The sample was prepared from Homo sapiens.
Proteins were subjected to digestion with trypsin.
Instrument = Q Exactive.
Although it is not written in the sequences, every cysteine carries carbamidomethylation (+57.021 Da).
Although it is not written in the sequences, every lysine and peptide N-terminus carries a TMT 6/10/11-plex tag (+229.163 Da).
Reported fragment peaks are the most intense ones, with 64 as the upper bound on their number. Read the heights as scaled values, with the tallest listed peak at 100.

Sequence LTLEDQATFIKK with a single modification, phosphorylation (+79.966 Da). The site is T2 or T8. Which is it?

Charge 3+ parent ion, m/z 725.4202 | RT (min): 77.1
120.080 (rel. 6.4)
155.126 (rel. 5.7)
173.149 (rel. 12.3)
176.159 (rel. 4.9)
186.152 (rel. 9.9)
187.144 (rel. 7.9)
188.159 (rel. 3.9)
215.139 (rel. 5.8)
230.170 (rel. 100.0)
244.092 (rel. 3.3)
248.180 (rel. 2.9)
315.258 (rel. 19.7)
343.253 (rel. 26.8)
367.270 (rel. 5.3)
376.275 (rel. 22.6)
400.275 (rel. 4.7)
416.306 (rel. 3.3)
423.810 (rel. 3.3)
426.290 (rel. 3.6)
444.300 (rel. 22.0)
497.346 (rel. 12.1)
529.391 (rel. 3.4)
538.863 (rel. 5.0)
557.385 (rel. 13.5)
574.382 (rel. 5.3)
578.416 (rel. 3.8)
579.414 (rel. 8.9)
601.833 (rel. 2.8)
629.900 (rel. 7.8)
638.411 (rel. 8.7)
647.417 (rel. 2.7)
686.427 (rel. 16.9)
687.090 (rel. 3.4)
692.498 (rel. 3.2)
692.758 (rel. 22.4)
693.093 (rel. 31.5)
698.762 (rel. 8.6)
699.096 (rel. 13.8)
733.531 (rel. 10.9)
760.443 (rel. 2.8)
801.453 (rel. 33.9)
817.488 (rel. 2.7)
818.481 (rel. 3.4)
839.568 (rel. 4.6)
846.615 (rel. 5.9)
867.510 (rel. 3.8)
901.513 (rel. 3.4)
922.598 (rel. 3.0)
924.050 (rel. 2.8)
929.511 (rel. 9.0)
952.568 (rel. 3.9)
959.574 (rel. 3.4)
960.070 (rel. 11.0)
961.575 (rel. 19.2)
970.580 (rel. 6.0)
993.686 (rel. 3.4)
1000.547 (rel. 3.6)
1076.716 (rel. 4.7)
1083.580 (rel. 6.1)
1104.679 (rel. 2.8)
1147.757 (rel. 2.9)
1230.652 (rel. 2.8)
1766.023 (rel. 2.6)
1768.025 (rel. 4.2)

T8, not T2, is consistent with b2 at 444.300, b4 at 686.427 and b5 at 801.453. The modified site is T8, giving LTLEDQAT[+79.9663]FIKK.

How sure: very strong
Fragment assignments:
m/z 120.080: imm F
m/z 187.144: int(TL-CO)
m/z 215.139: int(TL)
m/z 230.170: tag ion
m/z 244.092: int(DQ)
m/z 315.258: a1
m/z 343.253: b1
m/z 367.270: y2 2+
m/z 376.275: y1
m/z 416.306: a2
m/z 423.810: y3 2+
m/z 426.290: b2-H2O
m/z 444.300: b2
m/z 497.346: y4 2+
m/z 529.391: a3
m/z 538.863: y5-H3PO4 2+
m/z 557.385: b3
m/z 574.382: y6-H3PO4 2+
m/z 638.411: y7-H3PO4 2+
m/z 686.427: b4
m/z 692.758: parent-H3PO4 3+
m/z 693.093: parent-H3PO4 3+ isotope
m/z 733.531: y2
m/z 760.443: y9-H3PO4 2+
m/z 801.453: b5
m/z 846.615: y3
m/z 867.510: y11-H3PO4 2+
m/z 901.513: a6
m/z 929.511: b6
m/z 993.686: y4
m/z 1000.547: b7
m/z 1076.716: y5-H3PO4
m/z 1083.580: b8-H3PO4
m/z 1147.757: y6-H3PO4
m/z 1230.652: b9-H3PO4